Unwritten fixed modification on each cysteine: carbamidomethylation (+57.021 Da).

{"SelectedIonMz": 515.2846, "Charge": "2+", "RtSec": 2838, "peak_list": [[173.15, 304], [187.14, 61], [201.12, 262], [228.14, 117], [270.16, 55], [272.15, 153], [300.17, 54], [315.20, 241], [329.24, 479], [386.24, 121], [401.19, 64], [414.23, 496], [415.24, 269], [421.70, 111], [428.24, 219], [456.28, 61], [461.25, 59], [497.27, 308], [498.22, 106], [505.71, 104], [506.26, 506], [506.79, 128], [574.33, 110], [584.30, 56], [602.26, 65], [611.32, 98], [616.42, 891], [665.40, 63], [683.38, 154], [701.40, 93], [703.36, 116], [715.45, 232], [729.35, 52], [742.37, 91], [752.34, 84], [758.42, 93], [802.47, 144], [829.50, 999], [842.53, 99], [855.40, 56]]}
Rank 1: SINVTSVGPR
Estimated confidence: 99%
PTMs: none
Theoretical neutral mass: 1028.5615 Da
Intensity explained: 76%
Bond coverage: 7 of 9
Protein match: 3-isopropylmalate dehydratase (AB1Y20_018241, A0AB34JRF4)
Stretches of unproven order: S1-I2, T5-S6
Fragment matches: a2 173.15, b2 201.12, y2 272.15, b3 315.20, y3 329.24, a4 386.24, b4 414.23, y4 428.24, b5-H2O 497.27, b5-H2O 13C 498.22, prec-H2O²⁺ 506.26, a6 574.33, b6-H2O 584.30, b6 602.26, y6 616.42, b7-H2O 683.38, b7 701.40, y7 715.45, b8 758.42, y8 829.50, b9 855.40

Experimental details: Species: Prymnesium parvum. Recorded for this sample: strain: 12B1; material: lyophilized cell pellet; extract: tryptic peptides (urea/SDS lysate). Proteins were subjected to digestion with trypsin. Fragmentation was carried out by CID, with Orbitrap Fusion as the instrument. The fragment scans are low resolution (about ±0.5 m/z).